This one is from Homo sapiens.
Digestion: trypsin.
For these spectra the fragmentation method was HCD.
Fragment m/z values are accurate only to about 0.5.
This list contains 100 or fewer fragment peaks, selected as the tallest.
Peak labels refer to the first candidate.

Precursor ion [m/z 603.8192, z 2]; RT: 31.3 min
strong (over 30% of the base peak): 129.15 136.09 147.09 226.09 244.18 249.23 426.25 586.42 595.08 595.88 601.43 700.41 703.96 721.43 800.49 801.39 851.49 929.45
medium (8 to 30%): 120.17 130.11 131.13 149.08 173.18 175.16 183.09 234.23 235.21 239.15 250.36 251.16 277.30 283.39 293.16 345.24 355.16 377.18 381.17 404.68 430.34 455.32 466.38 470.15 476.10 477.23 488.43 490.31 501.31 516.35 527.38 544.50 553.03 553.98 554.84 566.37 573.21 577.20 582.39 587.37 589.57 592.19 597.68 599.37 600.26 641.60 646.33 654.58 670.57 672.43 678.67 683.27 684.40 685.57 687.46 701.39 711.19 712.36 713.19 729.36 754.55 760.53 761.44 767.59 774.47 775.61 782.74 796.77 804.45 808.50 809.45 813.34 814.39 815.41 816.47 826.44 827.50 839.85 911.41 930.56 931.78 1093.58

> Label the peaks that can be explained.
120.17 = Imm-F; 129.15 = y_1-H2O; 136.09 = Imm-Y; 147.09 = y_1; 234.23 = y_2; 239.15 = b_3-H2O; 377.18 = b_4-NH3; 381.17 = y_3; 490.31 = b_5-NH3; 595.08 = precursor-H2O(2+); 601.43 = y_5; 646.33 = b_7-NH3; 700.41 = y_6; 808.50 = b_8-H2O; 809.45 = b_8-NH3; 813.34 = y_7; 826.44 = b_8

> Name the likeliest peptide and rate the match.
QGAHIVGYFSK, 0.99

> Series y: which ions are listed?
y1, y2, y3, y5, y6 and y7.